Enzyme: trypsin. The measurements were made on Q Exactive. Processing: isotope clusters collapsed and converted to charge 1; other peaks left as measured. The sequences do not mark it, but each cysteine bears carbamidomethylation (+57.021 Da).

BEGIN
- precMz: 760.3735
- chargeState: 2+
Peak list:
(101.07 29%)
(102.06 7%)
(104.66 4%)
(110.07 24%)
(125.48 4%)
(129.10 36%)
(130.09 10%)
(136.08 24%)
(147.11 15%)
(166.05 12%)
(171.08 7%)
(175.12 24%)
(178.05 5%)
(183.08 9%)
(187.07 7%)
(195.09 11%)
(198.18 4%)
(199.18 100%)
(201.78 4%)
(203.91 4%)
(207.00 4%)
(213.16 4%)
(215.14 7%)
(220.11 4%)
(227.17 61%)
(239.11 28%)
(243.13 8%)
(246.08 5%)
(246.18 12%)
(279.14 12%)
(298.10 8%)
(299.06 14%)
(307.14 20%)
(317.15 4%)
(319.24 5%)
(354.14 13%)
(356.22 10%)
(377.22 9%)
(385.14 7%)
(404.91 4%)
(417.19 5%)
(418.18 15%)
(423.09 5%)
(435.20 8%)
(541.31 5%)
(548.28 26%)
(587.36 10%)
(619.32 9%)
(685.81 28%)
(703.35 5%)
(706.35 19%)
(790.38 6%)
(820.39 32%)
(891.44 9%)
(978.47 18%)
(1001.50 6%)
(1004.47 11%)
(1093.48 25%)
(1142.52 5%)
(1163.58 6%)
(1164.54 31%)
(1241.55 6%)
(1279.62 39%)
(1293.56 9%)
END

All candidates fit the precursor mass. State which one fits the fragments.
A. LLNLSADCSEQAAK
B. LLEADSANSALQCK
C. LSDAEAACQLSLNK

Choice B (LLEADSANSALQCK). Matched b and y ions by option: 3 for A, 14 for B and 1 for C.

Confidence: firm
Peak assignments: 147.11 y1 | 307.14 y2 | 435.20 y3 | 548.28 y4 | 619.32 y5 | 706.35 y6 | 820.39 y7 | 891.44 y8 | 978.47 y9 | 1093.48 y10 | 1164.54 y11 | 1293.56 y12 | 227.17 b2 | 356.22 b3 | 129.10 y1-18 | 130.09 y1-17 | 417.19 y3-18 | 418.18 y3-17 | 199.18 a2 | 187.07 int AD | 215.14 int LE-28 | 243.13 int LE | 101.07 immonium Q | 102.06 immonium E